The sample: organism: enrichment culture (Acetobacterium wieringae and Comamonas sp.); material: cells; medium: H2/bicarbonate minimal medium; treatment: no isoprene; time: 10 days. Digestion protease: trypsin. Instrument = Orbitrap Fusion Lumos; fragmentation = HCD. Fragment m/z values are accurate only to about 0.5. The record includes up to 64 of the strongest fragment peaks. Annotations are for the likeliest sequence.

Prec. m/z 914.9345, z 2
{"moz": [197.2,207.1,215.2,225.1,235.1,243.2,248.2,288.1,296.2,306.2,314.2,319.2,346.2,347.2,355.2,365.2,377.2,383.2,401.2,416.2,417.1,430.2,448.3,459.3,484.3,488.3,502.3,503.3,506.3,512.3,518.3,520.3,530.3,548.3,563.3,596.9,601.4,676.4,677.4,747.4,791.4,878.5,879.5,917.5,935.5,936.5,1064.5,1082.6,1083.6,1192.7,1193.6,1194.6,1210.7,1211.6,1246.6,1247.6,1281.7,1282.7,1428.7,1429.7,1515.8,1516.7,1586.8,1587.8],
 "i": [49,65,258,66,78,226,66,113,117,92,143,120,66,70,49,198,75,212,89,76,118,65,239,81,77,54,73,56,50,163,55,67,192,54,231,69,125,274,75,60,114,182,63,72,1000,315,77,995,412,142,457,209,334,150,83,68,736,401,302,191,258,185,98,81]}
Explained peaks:
a2: 215.2
b2-H2O: 225.1
b2: 243.2
y2: 248.2
b3-H2O: 296.2
b3: 314.2
y3: 319.2
b4-H2O: 383.2
b4: 401.2
y4-H2O: 430.2
y4: 448.3
y9-H2O^2: 459.3
a5: 520.3
b5-H2O: 530.3
b5: 548.3
y5: 563.3
y11-H2O^2: 596.9
b6-H2O: 601.4
y6: 676.4
y6 M+1: 677.4
b7: 747.4
y7: 791.4
y8: 878.5
y8 M+1: 879.5
y9-H2O: 917.5
y9: 935.5
y9 M+1: 936.5
y10-H2O: 1064.5
y10: 1082.6
y10 M+1: 1083.6
y11-NH3: 1193.6
y11-NH3 M+1: 1194.6
y11: 1210.7
y11 M+1: 1211.6
y12: 1281.7
y12 M+1: 1282.7
y13: 1428.7
y13 M+1: 1429.7
y14: 1515.8
y14 M+1: 1516.7
y15: 1586.8
y15 M+1: 1587.8
Peptide: ELASFAQFGSDLDEATK
Match confidence: firm
Next best: -
Modifications: none
Elemental formula: C80H121N19O30
Calculated mass: 1827.8527 Da
Precursor error: +1.0 ppm
Cleavages seen: 14 of 16
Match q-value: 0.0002
Measured neutral mass: 1827.854 Da
Residues whose order the peaks leave open: E1-L2, T16-K17